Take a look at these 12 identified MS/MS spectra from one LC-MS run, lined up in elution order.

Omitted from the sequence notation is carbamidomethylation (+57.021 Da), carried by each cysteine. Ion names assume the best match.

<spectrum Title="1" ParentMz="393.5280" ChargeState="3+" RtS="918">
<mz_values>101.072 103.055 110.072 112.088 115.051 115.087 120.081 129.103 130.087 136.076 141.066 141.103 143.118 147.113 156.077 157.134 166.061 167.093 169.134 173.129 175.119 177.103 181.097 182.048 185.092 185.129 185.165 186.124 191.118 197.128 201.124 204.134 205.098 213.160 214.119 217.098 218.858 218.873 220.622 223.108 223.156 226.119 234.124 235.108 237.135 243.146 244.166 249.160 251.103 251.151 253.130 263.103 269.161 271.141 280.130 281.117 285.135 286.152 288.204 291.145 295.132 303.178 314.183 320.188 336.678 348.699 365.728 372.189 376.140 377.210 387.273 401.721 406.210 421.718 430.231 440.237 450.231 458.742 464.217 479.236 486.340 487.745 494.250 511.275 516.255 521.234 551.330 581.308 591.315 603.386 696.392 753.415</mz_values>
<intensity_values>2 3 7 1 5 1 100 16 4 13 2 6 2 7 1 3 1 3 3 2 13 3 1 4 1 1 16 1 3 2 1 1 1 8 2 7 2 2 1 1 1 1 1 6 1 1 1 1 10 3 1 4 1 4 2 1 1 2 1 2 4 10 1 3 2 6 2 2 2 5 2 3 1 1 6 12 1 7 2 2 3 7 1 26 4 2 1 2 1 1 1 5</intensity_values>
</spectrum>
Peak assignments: immonium Q (101.072), immonium H (110.072), immonium R-17 (112.088), immonium F (120.081), immonium Y (136.076), y1 (175.119), y3^2 (220.622), a2 (235.108), b2 (263.103), y2-17 (286.152), y2 (303.178), internal K[+114.0429]A (314.183), y5^2 (377.210), internal YK[+114.0429] (406.210), y3 (440.237), y6-17^2 (450.231), y6^2 (458.742), y4-17 (494.250), y4 (511.275), y7^2 (516.255), internal DYK[+114.0429] (521.234), y5 (753.415)
Best match: FDYK[+114.0429]AHQR, 99%
Precursor neutral mass: 1177.562 Da

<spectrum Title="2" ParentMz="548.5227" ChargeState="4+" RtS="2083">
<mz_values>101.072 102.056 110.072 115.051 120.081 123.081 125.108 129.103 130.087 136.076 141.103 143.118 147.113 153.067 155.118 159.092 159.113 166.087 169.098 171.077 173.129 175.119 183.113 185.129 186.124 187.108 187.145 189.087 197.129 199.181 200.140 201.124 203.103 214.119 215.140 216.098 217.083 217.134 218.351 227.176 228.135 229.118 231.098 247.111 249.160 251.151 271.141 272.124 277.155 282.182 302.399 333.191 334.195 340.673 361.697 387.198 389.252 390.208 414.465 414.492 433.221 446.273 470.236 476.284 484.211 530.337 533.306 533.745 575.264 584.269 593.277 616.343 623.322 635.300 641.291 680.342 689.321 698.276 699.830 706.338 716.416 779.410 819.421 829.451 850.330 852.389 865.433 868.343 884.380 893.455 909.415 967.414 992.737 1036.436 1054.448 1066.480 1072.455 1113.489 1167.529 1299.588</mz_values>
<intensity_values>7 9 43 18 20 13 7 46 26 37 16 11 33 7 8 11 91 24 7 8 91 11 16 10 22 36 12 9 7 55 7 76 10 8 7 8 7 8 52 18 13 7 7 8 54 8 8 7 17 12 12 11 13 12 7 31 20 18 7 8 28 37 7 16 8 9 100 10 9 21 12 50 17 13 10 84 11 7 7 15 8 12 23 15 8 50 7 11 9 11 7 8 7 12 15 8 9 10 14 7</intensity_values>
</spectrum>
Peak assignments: immonium E (102.056), immonium H (110.072), y1-18 (129.103), y1-17 (130.087), y1 (147.113), a2 (173.129), b2-18 (183.113), b2 (201.124), b3-18 (282.182), y5^2 (340.673), internal SGK[+114.0429] (387.198), y2 (389.252), y6^2 (390.208), y3 (446.273), y4 (533.306), b10-18^2 (533.745), b11-18^2 (584.269), b11^2 (593.277), y5-64 (616.343), y5 (680.342), y6 (779.410), y7-64 (829.451), y7 (893.455), b10-18 (1066.480), b11-18 (1167.529)
Best match: ISVTNEHSESTLNVM[+15.9949]SGK[+114.0429]K, 99%
Precursor neutral mass: 2190.062 Da

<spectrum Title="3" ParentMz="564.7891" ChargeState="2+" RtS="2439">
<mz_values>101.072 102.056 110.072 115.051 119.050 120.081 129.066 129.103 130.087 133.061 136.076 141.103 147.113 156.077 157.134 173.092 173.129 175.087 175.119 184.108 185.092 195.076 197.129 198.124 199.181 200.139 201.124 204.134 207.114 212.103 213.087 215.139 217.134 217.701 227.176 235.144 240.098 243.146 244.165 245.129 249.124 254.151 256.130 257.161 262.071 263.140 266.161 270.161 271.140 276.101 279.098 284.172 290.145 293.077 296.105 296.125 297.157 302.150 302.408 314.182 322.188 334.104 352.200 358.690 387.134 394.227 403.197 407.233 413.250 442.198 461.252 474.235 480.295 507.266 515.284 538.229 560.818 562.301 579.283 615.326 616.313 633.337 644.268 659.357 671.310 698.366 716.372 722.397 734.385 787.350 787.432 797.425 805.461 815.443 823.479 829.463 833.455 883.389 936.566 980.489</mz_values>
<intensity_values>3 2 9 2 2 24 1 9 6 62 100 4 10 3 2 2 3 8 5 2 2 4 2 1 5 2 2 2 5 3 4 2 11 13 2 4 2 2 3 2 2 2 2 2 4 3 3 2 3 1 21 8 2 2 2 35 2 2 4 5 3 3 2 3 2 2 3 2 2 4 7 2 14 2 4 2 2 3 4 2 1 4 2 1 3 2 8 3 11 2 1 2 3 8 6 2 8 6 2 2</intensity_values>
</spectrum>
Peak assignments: y1-18 (115.051), immonium F (120.081), y1 (133.061), immonium Y (136.076), internal TA (173.092), internal TV-28 (173.129), internal TV (201.124), internal VY-28 (235.144), internal FT (249.124), internal VY (263.140), y2-17 (279.098), y2 (296.125), b2-17 (297.157), b2 (314.182), b6-18^2 (358.690), b3 (461.252), b4 (562.301), b5-18 (615.326), b5-17 (616.313), b5 (633.337), b6-18 (716.372), b6 (734.385), a7 (805.461), b7-18 (815.443), b7 (833.455)
Best match: K[+114.0429]AFTATVYN, 99%
Precursor neutral mass: 1127.564 Da

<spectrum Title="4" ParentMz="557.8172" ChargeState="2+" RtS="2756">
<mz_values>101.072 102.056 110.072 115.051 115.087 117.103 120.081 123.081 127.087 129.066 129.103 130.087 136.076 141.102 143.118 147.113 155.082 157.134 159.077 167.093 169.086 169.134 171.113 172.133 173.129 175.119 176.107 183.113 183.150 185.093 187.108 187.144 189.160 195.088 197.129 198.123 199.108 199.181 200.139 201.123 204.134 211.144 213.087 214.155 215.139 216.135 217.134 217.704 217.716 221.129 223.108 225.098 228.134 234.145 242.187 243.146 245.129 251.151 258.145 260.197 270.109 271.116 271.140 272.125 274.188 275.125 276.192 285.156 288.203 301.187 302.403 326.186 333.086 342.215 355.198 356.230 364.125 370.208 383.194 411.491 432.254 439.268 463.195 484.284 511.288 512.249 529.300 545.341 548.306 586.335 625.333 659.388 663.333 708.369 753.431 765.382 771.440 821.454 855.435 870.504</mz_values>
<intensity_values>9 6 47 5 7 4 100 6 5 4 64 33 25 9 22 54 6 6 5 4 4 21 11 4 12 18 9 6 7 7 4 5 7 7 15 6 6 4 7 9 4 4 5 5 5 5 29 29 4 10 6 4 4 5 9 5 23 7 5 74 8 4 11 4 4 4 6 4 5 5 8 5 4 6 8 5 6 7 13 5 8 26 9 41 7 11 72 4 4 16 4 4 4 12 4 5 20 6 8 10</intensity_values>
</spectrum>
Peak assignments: immonium F (120.081), internal PG-28 (127.087), y1-18 (129.103), y1-17 (130.087), y1 (147.113), internal PG (155.082), internal PV-28 (169.134), internal PV (197.129), a2 (217.134), y2-18 (242.187), b2 (245.129), y2 (260.197), internal PGD (270.109), b4-17^2 (285.156), b3-18 (326.186), internal VK[+114.0429] (342.215), internal PGDL (383.194), internal PVK[+114.0429] (439.268), y8^2 (484.284), y5-18 (511.288), internal K[+114.0429]PGD (512.249), y5 (529.300), b4 (586.335), internal PVK[+114.0429]PGD (708.369), y6-18 (753.431), y6 (771.440), b7 (855.435), y7 (870.504)
Best match: FPVK[+114.0429]PGDLK, 99%
Precursor neutral mass: 1113.620 Da

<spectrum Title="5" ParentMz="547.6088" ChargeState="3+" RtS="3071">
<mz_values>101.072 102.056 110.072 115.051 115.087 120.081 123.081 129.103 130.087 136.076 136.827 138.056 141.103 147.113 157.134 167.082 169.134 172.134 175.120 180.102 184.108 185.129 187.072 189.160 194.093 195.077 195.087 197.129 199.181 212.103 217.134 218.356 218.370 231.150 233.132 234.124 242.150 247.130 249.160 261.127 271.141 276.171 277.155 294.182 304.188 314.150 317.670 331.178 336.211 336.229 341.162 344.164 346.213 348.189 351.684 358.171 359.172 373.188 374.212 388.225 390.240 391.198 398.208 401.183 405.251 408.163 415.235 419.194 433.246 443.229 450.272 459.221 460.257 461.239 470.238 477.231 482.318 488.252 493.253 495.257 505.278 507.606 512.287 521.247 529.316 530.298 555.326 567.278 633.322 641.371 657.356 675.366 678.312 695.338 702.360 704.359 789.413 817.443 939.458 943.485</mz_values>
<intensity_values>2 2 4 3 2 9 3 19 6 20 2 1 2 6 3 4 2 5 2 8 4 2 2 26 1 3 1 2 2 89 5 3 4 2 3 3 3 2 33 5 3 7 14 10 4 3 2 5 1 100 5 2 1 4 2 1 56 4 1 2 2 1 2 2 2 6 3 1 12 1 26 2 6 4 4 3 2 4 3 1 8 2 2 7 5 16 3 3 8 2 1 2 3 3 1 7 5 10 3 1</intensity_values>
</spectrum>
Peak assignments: immonium Q (101.072), immonium E (102.056), immonium F (120.081), y1-18 (129.103), y1-17 (130.087), y1 (147.113), y2-18 (276.171), y2-17 (277.155), y2 (294.182), b5^2 (351.684), y8^2 (470.238), b4 (555.326), y5 (567.278), y6-17 (678.312), y6 (695.338), b5 (702.360), y8 (939.458)
Best match: AK[+114.0429]LQM[+15.9949]PFQSGEFK, 90%
Precursor neutral mass: 1639.805 Da

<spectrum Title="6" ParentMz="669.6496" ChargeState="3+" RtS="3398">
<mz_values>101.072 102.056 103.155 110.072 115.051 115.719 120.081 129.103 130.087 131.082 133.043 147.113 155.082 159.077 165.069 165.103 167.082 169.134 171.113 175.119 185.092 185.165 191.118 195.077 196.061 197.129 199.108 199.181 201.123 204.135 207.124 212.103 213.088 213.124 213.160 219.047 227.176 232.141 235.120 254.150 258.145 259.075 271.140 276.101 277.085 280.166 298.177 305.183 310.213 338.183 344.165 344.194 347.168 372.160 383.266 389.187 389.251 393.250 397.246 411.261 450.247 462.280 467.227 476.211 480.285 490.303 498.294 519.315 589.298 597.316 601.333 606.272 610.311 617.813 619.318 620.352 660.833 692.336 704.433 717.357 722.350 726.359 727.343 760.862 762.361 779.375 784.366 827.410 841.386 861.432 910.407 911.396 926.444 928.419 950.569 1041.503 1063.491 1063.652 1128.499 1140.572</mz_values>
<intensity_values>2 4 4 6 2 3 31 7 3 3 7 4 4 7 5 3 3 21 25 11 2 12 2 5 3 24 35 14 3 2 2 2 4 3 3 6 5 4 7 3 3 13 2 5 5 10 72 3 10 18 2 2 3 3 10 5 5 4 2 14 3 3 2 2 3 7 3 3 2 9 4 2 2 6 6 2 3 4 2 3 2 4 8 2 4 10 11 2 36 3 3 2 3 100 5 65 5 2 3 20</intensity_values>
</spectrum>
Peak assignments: a1 (102.056), immonium H (110.072), immonium F (120.081), y1-18 (129.103), y1-17 (130.087), immonium C(cam) (133.043), y1 (147.113), b2-64 (213.088), b2-18 (259.075), b2 (277.085), b3-18 (372.160), y2 (389.251), y3 (490.303), y4-18 (601.333), b5-18 (606.272), y11^2 (692.336), y12^2 (760.862), b7-18 (762.361), y5 (779.375), b8-18 (861.432), y6 (926.444), b10-18 (1063.491), y8 (1128.499)
Best match: EM[+15.9949]LPHVGVSDFCETK[+114.0429]K, 90%
Precursor neutral mass: 2005.927 Da

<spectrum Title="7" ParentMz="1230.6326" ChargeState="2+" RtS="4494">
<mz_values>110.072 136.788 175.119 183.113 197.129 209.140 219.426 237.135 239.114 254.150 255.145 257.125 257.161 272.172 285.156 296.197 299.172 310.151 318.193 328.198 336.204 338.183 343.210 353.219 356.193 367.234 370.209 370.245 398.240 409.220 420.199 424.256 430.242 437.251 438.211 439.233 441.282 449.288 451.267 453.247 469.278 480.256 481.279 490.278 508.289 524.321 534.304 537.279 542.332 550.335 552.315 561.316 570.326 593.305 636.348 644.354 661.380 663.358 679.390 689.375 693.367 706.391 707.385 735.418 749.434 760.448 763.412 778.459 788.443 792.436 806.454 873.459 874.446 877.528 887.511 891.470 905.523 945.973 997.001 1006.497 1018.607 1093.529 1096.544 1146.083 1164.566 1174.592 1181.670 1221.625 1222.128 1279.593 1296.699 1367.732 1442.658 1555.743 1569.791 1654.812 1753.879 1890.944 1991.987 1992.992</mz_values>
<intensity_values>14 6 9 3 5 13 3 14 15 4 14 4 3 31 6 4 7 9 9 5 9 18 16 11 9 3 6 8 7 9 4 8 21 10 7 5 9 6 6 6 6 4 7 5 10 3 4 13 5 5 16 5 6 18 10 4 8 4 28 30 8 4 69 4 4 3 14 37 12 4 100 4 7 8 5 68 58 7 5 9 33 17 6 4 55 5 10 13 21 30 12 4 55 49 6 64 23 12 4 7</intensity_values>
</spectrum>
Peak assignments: immonium H (110.072), y1 (175.119), internal HV-28 (209.140), internal HV (237.135), internal TH (239.114), y2-17 (255.145), y2 (272.172), internal GVGA (285.156), internal QGL (299.172), internal ATH (310.151), internal HVV (336.204), internal THV (338.183), y3 (343.210), a5 (370.245), b5 (398.240), internal ATHV (409.220), y4 (430.242), internal THVV (437.251), a6 (441.282), internal HVVI (449.288), b6-18 (451.267), b6 (469.278), a7 (542.332), b7-18 (552.315), b7 (570.326), y5 (593.305), a8 (679.390), b8-18 (689.375), y6 (706.391), b8 (707.385), y7 (763.412), a9 (778.459), b9-18 (788.443), b9 (806.454), y8-18 (873.459), y8-17 (874.446), a10 (877.528), b10-18 (887.511), y8 (891.470), b10 (905.523), y17^2 (945.973), y9 (1006.497), b11 (1018.607), y10 (1093.529), y11 (1164.566), b12 (1181.670), precursor-18^2 (1221.625), precursor-17^2 (1222.128), y12 (1279.593), b13 (1296.699), b14 (1367.732), y13 (1442.658), y14 (1555.743), b16 (1569.791), y15 (1654.812), y16 (1753.879), y17 (1890.944), y18 (1991.987), y18 iso1 (1992.992)
Best match: LGVGAATHVVIYDASDQGLYSAPR, 99%
Precursor neutral mass: 2459.251 Da

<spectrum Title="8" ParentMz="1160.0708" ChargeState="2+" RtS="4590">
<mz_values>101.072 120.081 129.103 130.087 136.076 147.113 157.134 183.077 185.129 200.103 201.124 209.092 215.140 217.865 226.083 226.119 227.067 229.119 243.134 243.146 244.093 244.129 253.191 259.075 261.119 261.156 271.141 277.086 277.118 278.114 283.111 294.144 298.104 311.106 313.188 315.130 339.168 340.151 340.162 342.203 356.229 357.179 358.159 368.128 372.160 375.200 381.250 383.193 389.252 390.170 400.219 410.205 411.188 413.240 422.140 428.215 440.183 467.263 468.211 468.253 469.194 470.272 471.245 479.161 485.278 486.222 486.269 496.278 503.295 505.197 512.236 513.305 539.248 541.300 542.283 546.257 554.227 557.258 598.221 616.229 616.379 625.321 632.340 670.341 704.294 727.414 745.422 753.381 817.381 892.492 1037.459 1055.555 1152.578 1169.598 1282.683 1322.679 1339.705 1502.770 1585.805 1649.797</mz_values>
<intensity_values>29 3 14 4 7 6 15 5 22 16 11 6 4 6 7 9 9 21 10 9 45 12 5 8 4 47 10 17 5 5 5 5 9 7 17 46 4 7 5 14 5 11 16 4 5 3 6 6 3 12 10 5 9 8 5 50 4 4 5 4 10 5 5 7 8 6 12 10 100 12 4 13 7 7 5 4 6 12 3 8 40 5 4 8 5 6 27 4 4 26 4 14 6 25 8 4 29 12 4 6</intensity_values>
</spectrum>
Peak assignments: immonium Q (101.072), immonium F (120.081), y1-18 (129.103), y1-17 (130.087), immonium Y (136.076), y1 (147.113), a2 (157.134), b2 (185.129), internal AQ (200.103), internal DL-28 (201.124), internal LE-28 (215.140), internal DL (229.119), internal LE (243.134), y2-18 (243.146), internal QD (244.093), y2-17 (244.129), internal EM[+15.9949]-18 (259.075), y2 (261.156), internal EM[+15.9949] (277.086), internal FE (277.118), internal NY (278.114), internal M[+15.9949]Y-28 (283.111), internal M[+15.9949]Y (311.106), b3 (313.188), internal AQD (315.130), internal DLE-18 (340.151), internal IK[+114.0429] (356.229), internal QDL (357.179), internal DLE (358.159), internal M[+15.9949]YG (368.128), internal LEM[+15.9949]-18 (372.160), internal LEM[+15.9949] (390.170), a4 (400.219), b4-18 (410.205), b4-17 (411.188), b4 (428.215), internal YFE (440.183), internal IK[+114.0429]N (470.272), internal QDLE (486.222), y3-17 (486.269), y3 (503.295), internal DLEM[+15.9949] (505.197), a5 (513.305), b5 (541.300), internal NYFE (554.227), y4 (616.379), internal FEIK[+114.0429] (632.340), b6 (670.341), y5-18 (727.414), y5 (745.422), b7-64 (753.381), b7 (817.381), y6 (892.492), b9 (1037.459), y7 (1055.555), y8-17 (1152.578), y8 (1169.598), y9 (1282.683), y10-17 (1322.679), y10 (1339.705), y11 (1502.770), y12-64 (1585.805), y12 (1649.797)
Best match: IAQDLEM[+15.9949]YGINYFEIK[+114.0429]NK, 99%
Precursor neutral mass: 2318.127 Da

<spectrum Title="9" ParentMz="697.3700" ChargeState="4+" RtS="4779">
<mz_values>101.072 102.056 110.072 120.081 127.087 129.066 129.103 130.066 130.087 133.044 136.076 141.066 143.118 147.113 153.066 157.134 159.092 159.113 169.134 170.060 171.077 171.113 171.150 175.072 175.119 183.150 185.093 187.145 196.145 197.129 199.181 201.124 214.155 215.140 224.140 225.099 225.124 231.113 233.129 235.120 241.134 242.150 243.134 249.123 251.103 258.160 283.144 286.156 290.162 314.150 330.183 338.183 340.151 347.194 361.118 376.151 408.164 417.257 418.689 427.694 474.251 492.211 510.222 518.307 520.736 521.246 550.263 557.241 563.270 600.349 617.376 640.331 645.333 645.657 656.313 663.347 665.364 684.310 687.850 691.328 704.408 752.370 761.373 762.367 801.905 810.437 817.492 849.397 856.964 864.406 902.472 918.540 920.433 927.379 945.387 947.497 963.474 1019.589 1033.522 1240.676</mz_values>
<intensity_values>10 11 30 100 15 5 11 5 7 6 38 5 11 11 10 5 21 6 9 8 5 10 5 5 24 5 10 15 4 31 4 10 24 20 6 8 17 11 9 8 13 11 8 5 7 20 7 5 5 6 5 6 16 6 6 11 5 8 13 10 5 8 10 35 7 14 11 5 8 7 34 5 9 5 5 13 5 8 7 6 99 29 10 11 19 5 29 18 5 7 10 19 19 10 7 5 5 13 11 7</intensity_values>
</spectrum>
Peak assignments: a1 (101.072), immonium E (102.056), immonium H (110.072), immonium F (120.081), immonium C(cam) (133.044), internal IG-28 (143.118), internal PV-28 (169.134), internal IG (171.113), y1 (175.119), internal TI-28 (187.145), internal PV (197.129), internal LS (201.124), a2 (214.155), internal TI (215.140), b2-18 (224.140), b2-17 (225.124), internal FT-18 (231.113), internal HP (235.120), b2 (242.150), internal FT (249.123), b3-17 (340.151), internal CAE (361.118), y2 (417.257), b9-18^2 (474.251), y3 (518.307), internal PVCAE (557.241), y4-17 (600.349), y4 (617.376), b6-18 (640.331), internal PVCAEV (656.313), b13-18^2 (687.850), y5 (704.408), b14-18^2 (752.370), b14^2 (761.373), b15-18^2 (801.905), b8-18 (810.437), y6 (817.492), y15-18^2 (902.472), y7 (918.540), b9-18 (947.497), y8 (1019.589), b19-17^2 (1033.522)
Best match: QLDSTIGIHPVCAEVFTTLSVTK[+114.0429]R, 90%
Precursor neutral mass: 2785.451 Da

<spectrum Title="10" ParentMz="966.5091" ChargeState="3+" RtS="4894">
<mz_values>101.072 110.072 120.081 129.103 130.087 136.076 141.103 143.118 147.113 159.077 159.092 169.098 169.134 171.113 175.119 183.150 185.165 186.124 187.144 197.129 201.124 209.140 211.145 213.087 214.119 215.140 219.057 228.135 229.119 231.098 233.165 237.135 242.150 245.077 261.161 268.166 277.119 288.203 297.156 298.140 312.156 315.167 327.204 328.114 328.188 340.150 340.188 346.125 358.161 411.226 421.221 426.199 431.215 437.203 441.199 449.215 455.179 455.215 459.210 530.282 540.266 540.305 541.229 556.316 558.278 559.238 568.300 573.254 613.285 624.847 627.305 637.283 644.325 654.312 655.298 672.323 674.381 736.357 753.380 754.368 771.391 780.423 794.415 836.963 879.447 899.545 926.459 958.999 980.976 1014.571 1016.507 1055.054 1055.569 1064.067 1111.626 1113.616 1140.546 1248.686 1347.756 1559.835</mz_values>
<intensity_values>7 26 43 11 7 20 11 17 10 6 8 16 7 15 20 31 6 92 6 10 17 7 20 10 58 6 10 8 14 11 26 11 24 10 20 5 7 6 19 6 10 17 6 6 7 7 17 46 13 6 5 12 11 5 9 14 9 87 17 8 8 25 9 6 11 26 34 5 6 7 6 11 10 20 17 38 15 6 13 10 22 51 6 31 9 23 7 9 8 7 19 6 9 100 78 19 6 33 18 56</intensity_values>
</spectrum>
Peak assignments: immonium Q (101.072), immonium H (110.072), internal VP-28 (169.134), y1 (175.119), internal PI-28 (183.150), a2 (186.124), internal VP (197.129), internal VT (201.124), internal VH-28 (209.140), internal PI (211.145), internal PD (213.087), b2 (214.119), internal DL (229.119), internal TE (231.098), internal VH (237.135), internal LQ (242.150), internal ED (245.077), y2 (288.203), b3-18 (297.156), b3-17 (298.140), internal PDV (312.156), b3 (315.167), internal TED-18 (328.114), internal DLV (328.188), internal EDL-18 (340.150), internal PIE (340.188), internal TED (346.125), internal EDL (358.161), b4-18 (426.199), internal DIPD (441.199), internal PDVH (449.215), internal PIED (455.215), internal TEDL (459.210), b5-18 (541.229), y8^2 (556.316), b5 (559.238), internal PIEDI (568.300), y9^2 (624.847), a6 (644.325), b6-18 (654.312), b6-17 (655.298), b6 (672.323), y10^2 (674.381), b7-18 (753.380), b7-17 (754.368), b7 (771.391), y12^2 (780.423), y13^2 (836.963), y6 (899.545), y15^2 (958.999), y7 (1014.571), y17-18^2 (1055.054), y17^2 (1064.067), y8 (1111.626), y9 (1248.686), y10 (1347.756), y12 (1559.835)
Best match: NVTEDLVPIEDIPDVHPDLQK[+114.0429]QLR, 99%
Precursor neutral mass: 2896.505 Da

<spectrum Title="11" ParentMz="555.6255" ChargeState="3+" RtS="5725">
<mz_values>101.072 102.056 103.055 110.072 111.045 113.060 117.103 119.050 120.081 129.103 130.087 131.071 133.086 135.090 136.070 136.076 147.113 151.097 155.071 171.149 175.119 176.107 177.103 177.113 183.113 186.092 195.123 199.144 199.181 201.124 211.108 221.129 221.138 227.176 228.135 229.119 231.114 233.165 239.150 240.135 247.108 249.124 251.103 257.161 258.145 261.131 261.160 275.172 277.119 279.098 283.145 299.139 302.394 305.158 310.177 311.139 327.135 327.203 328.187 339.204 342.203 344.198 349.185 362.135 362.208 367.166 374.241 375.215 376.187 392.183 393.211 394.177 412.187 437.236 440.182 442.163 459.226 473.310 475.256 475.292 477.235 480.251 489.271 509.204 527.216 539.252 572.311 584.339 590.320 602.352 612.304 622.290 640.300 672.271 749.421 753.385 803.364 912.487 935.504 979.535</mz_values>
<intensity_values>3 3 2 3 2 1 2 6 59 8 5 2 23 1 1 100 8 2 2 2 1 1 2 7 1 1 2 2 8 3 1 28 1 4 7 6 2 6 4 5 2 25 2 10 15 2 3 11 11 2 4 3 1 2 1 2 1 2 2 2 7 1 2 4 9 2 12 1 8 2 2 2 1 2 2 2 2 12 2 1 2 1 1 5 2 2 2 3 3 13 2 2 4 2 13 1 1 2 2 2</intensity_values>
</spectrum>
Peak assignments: immonium Q (101.072), immonium E (102.056), immonium F (120.081), y1-18 (129.103), y1-17 (130.087), immonium Y (136.076), y1 (147.113), internal VV-28 (171.149), internal VV (199.144), internal II-28 (199.181), internal ID-28 (201.124), a2 (221.129), internal II (227.176), internal VQ (228.135), internal ID (229.119), b2-18 (231.114), internal FI-28 (233.165), b2 (249.124), internal DY-28 (251.103), y2-18 (257.161), y2-17 (258.145), internal FI (261.160), y2 (275.172), internal FE (277.119), internal DY (279.098), internal YF-28 (283.145), internal YY-28 (299.139), internal EVV-18 (310.177), internal YF (311.139), internal YY (327.135), internal VVQ (327.203), internal EVV (328.187), internal IID (342.203), b3-18 (344.198), b3 (362.208), y3 (374.241), y6^2 (375.215), internal FEV (376.187), internal IDY (392.183), internal YFE (440.182), internal DYY (442.163), y4 (473.310), internal FEVV (475.256), b4 (475.292), internal FIID (489.271), internal YFEV (539.252), b5-18 (572.311), y5-18 (584.339), b5 (590.320), y5 (602.352), y6 (749.421), b6 (753.385), y7 (912.487)
Best match: TFIIDYYFEVVQK, 99%
Precursor neutral mass: 1663.855 Da

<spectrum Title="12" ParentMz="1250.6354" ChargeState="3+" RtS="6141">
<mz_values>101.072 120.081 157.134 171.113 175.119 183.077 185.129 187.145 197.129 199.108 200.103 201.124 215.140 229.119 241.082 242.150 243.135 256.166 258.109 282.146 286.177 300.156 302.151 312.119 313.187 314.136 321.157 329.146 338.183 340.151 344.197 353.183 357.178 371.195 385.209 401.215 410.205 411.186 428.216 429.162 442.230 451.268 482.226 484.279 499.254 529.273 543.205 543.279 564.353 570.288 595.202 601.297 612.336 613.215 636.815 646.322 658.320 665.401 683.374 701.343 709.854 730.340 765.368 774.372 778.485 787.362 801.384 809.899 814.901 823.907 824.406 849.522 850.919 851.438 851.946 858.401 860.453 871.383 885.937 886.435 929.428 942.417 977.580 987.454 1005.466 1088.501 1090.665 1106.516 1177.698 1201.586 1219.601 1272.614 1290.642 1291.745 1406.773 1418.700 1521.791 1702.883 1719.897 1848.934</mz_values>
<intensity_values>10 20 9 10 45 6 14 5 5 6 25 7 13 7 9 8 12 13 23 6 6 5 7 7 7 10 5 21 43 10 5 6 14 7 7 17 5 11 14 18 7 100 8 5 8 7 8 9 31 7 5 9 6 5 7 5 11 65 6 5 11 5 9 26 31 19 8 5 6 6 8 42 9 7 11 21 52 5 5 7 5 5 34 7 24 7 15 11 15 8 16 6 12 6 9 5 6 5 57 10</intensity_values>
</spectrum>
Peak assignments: immonium Q (101.072), immonium F (120.081), internal LA-28 (157.134), internal VA (171.113), y1 (175.119), internal LA (185.129), internal TL-28 (187.145), internal TL-18 (197.129), internal PT (199.108), internal AQ (200.103), internal SL (201.124), internal TL (215.140), internal EV (229.119), internal LQ (242.150), internal LE (243.135), internal AAL (256.166), internal QE (258.109), internal EVA-18 (282.146), internal TLA (286.177), internal EVA (300.156), internal LAQ (313.187), internal PTD (314.136), y2-17 (321.157), internal AQE (329.146), y2 (338.183), internal QEV (357.178), internal EVAA (371.195), internal AALE (385.209), b3 (401.215), internal AQEV (428.216), internal PTDD (429.162), internal LAQE (442.230), y3 (451.268), b4 (529.273), internal PTDDN (543.205), y4 (564.353), b10-18^2 (601.297), b11-18^2 (636.815), b5 (658.320), y5 (665.401), b12-17^2 (701.343), b12^2 (709.854), b13-18^2 (765.368), b13^2 (774.372), y6 (778.485), b6 (787.362), b14-18^2 (814.901), b14^2 (823.907), b14^2 iso1 (824.406), y7 (849.522), b15-17^2 (850.919), y15-17^2 (851.946), b7 (858.401), y15^2 (860.453), b16-18^2 (885.937), b16-17^2 (886.435), y8 (977.580), b8-18 (987.454), b8 (1005.466), b9-18 (1088.501), y9 (1090.665), b9 (1106.516), y10 (1177.698), b10-18 (1201.586), b10 (1219.601), b11 (1290.642), y11 (1291.745), y12 (1406.773), b12 (1418.700), y13 (1521.791), y15-17 (1702.883), y15 (1719.897), y16 (1848.934)
Best match: TGK[+114.0429]QEEAFTLAQEVAALEPTDDNSLQALTILYR, 99%
Precursor neutral mass: 3748.884 Da

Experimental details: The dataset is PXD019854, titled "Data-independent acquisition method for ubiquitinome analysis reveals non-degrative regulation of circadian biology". Taxonomy: Homo sapiens. The sample: strain: U2OS; material: cells; treatment: MG132 (proteasome inhibitor); dose: 10 µM; time: 4 h; medium: DMEM with 10% fetal bovine serum; extract: diGly (K-ε-GG) antibody enrichment; fraction: pool P1. Digestion was done with trypsin. Spectra were acquired by HCD fragmentation; the instrument was Q Exactive.